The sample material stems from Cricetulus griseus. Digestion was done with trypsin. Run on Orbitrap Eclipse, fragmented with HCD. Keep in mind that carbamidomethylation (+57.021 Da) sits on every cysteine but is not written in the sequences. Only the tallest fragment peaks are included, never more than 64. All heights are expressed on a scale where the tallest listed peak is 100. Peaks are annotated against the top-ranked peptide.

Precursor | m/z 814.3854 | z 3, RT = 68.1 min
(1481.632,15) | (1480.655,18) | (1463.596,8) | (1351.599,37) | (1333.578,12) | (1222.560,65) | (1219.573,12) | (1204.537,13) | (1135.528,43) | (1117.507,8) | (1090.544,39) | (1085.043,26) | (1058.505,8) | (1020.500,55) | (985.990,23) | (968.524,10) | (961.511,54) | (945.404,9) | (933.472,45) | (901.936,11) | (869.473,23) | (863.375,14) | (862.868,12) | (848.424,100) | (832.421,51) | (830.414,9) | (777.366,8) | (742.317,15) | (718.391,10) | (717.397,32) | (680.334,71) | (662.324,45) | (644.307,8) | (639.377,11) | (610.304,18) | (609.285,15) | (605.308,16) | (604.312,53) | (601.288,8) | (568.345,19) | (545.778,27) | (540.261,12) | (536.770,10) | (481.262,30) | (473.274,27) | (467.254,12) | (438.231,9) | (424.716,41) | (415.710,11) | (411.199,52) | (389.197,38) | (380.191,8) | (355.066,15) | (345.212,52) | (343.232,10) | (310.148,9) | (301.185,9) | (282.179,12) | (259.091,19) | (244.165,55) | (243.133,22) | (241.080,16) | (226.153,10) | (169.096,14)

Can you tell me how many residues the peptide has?
Peptide length = 23 residues.

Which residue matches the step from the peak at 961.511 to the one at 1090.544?
The interval measures 129.033 and matches glutamate (E), residue mass 129.043.

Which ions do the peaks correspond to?
y2 244.165; y3 345.212; y4 473.274; y5 604.312; y6 717.397; y7 832.421; y8 933.472; y9 1020.500; y10 1135.528; y11 1222.560; y12 1351.599; y13 1480.655; b3 310.148; b4 411.199; b7 680.334; b8^2+ 389.197; b9 848.424; b9^2+ 424.716; b10 961.511; b10^2+ 481.262; b11 1090.544; b11^2+ 545.778; b12^2+ 610.304; y2-H2O 226.153; y10-H2O 1117.507; y11-H2O 1204.537; y12-H2O 1333.578; b7-H2O 662.324; b8-H2O^2+ 380.191; b9-H2O 830.414; b9-H2O^2+ 415.710; b11-H2O^2+ 536.770; b12-H2O^2+ 601.288; AP internal 169.096; EE-H2O internal 241.080; LE internal 243.133; EE internal 259.091; PAL internal 282.179; PTAPA internal 438.231

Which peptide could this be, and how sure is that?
{"ATHTPTAPALEESDSTDIMQTPK": "confident, 99%"}

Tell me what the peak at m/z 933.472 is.
m/z 933.472: y8, the last 8 residues (TDIMQTPK), charge 1+.

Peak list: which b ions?
b3, b4, b7, b8, b9, b10, b11 and b12.